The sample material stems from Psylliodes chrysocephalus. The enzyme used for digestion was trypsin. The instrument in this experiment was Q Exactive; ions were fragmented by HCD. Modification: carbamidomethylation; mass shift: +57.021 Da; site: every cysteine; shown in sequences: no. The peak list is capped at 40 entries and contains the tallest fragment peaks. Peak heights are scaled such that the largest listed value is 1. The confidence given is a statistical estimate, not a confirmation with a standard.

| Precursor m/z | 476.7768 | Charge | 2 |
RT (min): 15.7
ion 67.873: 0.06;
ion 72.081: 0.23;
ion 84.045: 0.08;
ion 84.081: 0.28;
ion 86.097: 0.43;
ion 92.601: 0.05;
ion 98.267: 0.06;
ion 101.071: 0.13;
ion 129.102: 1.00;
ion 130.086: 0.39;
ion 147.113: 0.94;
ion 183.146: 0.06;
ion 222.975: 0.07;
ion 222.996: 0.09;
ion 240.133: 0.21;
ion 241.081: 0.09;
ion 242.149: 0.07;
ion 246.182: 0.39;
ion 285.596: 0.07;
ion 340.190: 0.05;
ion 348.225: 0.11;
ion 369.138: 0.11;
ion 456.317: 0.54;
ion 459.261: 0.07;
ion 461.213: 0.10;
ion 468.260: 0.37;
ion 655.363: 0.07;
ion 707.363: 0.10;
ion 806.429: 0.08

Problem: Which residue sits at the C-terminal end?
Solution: K, that is, lysine.

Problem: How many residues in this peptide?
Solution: 8 amino acid residues.

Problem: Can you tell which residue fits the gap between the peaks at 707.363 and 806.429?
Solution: A residue mass of 99.068, that of valine (V), matches the observed gap of 99.066.

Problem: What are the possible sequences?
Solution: (-17.03)-QEQKPIVK
How sure: 98%

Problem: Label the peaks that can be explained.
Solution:
immonium V: 72.081
a1: 84.045
immonium K-NH3: 84.081
immonium L/I: 86.097
immonium Q: 101.071
y1-H2O: 129.102
y1-NH3: 130.086
y1: 147.113
b2: 241.081
y2: 246.182
y6-NH3 2+: 348.225
b3: 369.138
y4: 456.317
precursor-NH3 2+: 468.260
b6: 707.363
b7: 806.429

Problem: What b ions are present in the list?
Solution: b2, b3, b6 and b7.

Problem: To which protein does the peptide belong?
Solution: C2H2-type domain-containing protein (PSYICH_LOCUS9423, A0A9P0CY45), residues 520 to 527.